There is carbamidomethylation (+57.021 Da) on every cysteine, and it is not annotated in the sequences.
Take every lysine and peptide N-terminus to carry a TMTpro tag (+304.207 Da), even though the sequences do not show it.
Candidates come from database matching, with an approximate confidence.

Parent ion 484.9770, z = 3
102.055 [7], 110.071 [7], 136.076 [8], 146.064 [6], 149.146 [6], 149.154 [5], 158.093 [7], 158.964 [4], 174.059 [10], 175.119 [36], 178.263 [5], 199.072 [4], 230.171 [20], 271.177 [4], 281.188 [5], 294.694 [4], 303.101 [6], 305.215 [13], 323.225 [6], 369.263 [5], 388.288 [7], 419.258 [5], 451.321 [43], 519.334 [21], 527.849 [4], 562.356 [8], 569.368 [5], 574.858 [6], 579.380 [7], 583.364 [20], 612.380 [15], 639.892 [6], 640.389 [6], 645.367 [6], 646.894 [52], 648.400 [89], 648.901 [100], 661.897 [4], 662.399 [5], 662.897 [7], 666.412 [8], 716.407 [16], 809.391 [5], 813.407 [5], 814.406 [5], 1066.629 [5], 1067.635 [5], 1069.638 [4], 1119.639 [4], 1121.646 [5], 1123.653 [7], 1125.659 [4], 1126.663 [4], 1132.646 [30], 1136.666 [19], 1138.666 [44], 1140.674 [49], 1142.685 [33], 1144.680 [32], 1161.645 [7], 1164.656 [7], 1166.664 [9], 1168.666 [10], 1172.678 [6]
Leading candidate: KASAAQLR (probable)
Theoretical neutral mass: 1451.9069 Da
Error: +1.5 ppm
Share of listed intensity explained: 14%
Bonds covered: 5 of 7
Observed mass: 1451.909 Da
Stretches of unproven order: S3-A5
Ions assigned: 175.12: y1, 519.33: b5^2, 583.36: b6^2, 716.41: y7, 305.22: tag ion, 158.09: y1-NH3, 645.37: y6, 369.26: b1^2, 271.18: y2-NH3

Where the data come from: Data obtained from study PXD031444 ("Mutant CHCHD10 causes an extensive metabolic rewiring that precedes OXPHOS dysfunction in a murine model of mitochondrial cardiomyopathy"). Organism: Mus musculus. Sample details: material: heart. Digestion: trypsin. The instrument was Orbitrap Fusion Lumos, and the fragmentation method was HCD.